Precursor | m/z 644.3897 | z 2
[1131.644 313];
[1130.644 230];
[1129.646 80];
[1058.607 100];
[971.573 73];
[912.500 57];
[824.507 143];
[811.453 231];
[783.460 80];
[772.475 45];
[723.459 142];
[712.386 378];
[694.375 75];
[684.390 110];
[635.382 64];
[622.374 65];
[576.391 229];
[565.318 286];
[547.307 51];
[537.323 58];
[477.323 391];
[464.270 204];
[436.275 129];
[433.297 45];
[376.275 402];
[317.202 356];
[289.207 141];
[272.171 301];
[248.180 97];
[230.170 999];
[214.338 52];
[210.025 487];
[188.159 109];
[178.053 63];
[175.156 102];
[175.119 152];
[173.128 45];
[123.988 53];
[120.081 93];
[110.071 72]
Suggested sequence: [TMT6plex]-SFTFVTK[TMT6plex]
P(correct): 99%
Modified residues: a TMT 6/10/11-plex tag on the N-terminus and a TMT 6/10/11-plex tag on K7
Intensity explained: 66%
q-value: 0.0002
Neutral mass: 1286.765 Da
Order not shown by the fragments: none
Fragment assignments:
376.275  y1
477.323  y2
576.391  y3
723.459  y4
824.507  y5
971.573  y6
317.202  b1
464.270  b2
565.318  b3
712.386  b4
811.453  b5
912.500  b6
547.307  b3-H2O
694.375  b4-H2O
289.207  a1
436.275  a2
537.323  a3
684.390  a4
783.460  a5
635.382  prec-H2O(2+)
120.081  imm F
230.170  cleaved tag

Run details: For digestion, trypsin was used.